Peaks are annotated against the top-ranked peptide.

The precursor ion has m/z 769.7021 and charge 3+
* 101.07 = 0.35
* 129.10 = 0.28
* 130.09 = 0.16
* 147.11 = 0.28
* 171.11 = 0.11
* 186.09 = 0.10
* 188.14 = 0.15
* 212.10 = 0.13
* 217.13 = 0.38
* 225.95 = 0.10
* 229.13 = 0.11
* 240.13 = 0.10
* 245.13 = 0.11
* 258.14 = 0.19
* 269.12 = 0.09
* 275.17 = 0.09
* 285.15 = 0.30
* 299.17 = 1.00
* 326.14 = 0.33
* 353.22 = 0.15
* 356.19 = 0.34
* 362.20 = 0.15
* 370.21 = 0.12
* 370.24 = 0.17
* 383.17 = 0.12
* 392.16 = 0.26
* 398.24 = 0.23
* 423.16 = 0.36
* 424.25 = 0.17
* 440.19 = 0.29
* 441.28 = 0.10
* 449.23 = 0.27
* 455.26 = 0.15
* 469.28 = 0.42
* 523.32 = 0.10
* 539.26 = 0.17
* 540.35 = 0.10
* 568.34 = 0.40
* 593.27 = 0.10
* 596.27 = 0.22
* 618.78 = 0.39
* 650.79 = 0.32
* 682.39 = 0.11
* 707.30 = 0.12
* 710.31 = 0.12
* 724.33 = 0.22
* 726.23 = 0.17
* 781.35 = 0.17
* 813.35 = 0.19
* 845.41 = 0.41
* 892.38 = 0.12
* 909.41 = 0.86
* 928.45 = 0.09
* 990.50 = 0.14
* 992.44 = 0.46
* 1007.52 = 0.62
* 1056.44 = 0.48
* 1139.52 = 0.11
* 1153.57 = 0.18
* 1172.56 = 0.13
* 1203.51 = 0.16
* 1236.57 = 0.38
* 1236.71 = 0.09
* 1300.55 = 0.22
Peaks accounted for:
147.11 → y1
275.17 → y2
362.20 → y3
449.23 → y4
596.27 → y5
724.33 → y6
909.41 → y8
1056.44 → y9
1203.51 → y10
1300.55 → y11
650.79 → y11²⁺
813.35 → y15²⁺
171.11 → b2
299.17 → b3
398.24 → b4
469.28 → b5
568.34 → b6
682.39 → b8
1007.52 → b12
129.10 → y1-H2O
130.09 → y1-NH3
258.14 → y2-NH3
707.30 → y6-NH3
845.41 → y8-CH4SO
892.38 → y8-NH3
992.44 → y9-CH4SO
1236.57 → y11-CH4SO
618.78 → y11-CH4SO²⁺
781.35 → y15-CH4SO²⁺
990.50 → b12-NH3
370.24 → a4
441.28 → a5
540.35 → a6
186.09 → int(GQ)
212.10 → int(NP)
217.13 → int(PF-CO)
245.13 → int(PF)
269.12 → int(GNP)
285.15 → int(GQV)
326.14 → int(PGGN)
356.19 → int(GQVA)
392.16 → int(PFM[+15.9949])
101.07 → immonium Q
Rank 1: IGQVAVGGPGGNPFM[+15.9949]GQQM[+15.9949]SSQK
Posterior probability: 99%
Modifications: oxidation on M15 and oxidation on M19 | Calculated mass: 2306.0784 Da | Precursor mass error: +2.7 ppm | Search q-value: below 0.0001 | Measured neutral mass: 2306.084 Da | Order taken from the database: I1-G2, P9-N12, G16-Q17

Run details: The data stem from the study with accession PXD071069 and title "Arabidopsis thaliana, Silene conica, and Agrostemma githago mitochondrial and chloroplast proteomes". Sample details: organism: Arabidopsis thaliana; strain: Col-0; material: purified chloroplasts from rosette leaves; time: about 9 weeks after sowing; medium: potting mix, short day (10 h light); extract: PreOmics iST lysis, S-trap tryptic digest. The digest was prepared with trypsin. Fragmentation: HCD; instrument: Q Exactive HF.